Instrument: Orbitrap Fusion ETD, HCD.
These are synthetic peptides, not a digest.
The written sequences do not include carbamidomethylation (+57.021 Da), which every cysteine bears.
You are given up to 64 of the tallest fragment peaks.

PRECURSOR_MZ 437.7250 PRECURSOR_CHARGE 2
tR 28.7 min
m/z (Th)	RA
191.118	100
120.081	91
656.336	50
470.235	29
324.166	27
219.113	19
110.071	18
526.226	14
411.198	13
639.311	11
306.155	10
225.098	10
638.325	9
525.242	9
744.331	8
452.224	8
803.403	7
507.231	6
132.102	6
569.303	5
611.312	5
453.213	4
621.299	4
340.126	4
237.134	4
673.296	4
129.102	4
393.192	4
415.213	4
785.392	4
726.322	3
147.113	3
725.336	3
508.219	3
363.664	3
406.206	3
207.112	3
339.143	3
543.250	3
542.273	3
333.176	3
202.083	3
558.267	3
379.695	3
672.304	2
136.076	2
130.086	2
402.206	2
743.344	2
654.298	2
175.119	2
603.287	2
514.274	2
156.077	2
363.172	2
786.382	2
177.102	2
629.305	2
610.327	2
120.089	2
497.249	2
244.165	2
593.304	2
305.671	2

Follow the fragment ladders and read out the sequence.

Neutral precursor mass: 873.435 Da, from m/z 437.7250 at charge 2+.

The y ladder begins at 19.018 (water plus a proton) and is read from the C-terminus:
y1 132.102: +113.084 = L/I
y3 333.176: +201.074 = a mass that would fit N + S
y4 470.235: +137.059 = H
y5 569.303: +99.068 = V
y6 656.336: +87.033 = S
y7 803.403: +147.067 = F
From the final y ion to the whole peptide (MH+): 71.04 = A

b series | from N-terminus | start H+ (1.007):
b2 219.113: +218.106 = a mass that would fit A + F
b ion 542.273: +323.160 = a gap that this step does not resolve
b ion 629.305: +87.032 = S
b ion 743.344: +114.039 = N
From the final b ion to the full peptide (MH+, water subtracted): 113.09 = L/I

The peptide assignment is AFSVHSNL, for which the calculated mass is 873.434 Da. The steps do not tell L from I, so the letters chosen there are not shown by the ladders.

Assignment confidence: secure
Fragment annotation: 110.07 Imm-H | 120.08 Imm-F | 132.10 y1 | 191.12 a2 | 202.08 internal SN | 219.11 b2 | 225.10 internal HS | 237.13 internal VH | 306.16 internal SVH-18 | 324.17 internal SVH | 333.18 y3 | 339.14 internal HSN | 363.17 b7-18^2+ | 363.66 b7-17^2+ | 402.21 y7^2+ | 411.20 internal SVHS | 452.22 y4-18 | 453.21 y4-17 | 470.24 y4 | 514.27 a5 | 542.27 b5 | 569.30 y5 | 629.31 b6 | 638.33 y6-18 | 639.31 y6-17 | 656.34 y6 | 725.34 b7-18 | 726.32 b7-17 | 743.34 b7 | 785.39 y7-18 | 786.38 y7-17 | 803.40 y7